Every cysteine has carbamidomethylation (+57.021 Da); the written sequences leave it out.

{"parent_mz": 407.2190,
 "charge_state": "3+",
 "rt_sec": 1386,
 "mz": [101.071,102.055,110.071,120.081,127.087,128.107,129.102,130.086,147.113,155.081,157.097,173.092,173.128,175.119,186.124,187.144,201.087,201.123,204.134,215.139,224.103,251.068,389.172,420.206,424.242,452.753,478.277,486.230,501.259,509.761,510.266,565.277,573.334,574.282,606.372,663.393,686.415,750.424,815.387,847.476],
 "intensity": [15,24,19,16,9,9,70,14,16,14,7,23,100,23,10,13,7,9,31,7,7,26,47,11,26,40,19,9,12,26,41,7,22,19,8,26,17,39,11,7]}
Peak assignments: 175.12 is y1 +R, 478.28 is y3 +LW(kyn), 606.37 is y4 +K, 663.39 is y5 +G, 750.42 is y6 +S, 847.48 is y7 +P, 424.24 is y7^2+, 452.75 is y8^2+ +G, 510.27 is y9^2+ +D, 201.12 is b2 +TV, 501.26 is y9-H2O^2+, 173.13 is a2, 127.09 is int. GP-CO, 155.08 is int. GP, 186.12 is int. GK
Rank 1: TVDGPSGKLW(kyn)R (very likely, 90%)
Mods: oxidation to kynurenine on W10 | Molecular formula: C53H86N16O17 | Explained intensity: 45% | Bonds covered: 8 of 10 | Source protein: Glyceraldehyde-3-phosphate dehydrogenase (GAPDH, P04406) | Protein positions: 187-197 | Species: Homo sapiens | Observed mass: 1218.635 Da | Residues the ladder does not order: T1-V2, L9-W10

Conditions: This one is from Homo sapiens. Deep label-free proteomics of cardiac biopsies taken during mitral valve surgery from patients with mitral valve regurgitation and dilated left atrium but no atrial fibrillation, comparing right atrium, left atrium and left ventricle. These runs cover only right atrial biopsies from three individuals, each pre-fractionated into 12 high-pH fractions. Experimental condition: material: right atrium biopsy; clinical group: mitral valve regurgitation; fraction: 4. Proteolysis was carried out with trypsin. Mass spectrometer: Q Exactive. Fragmentation method: HCD.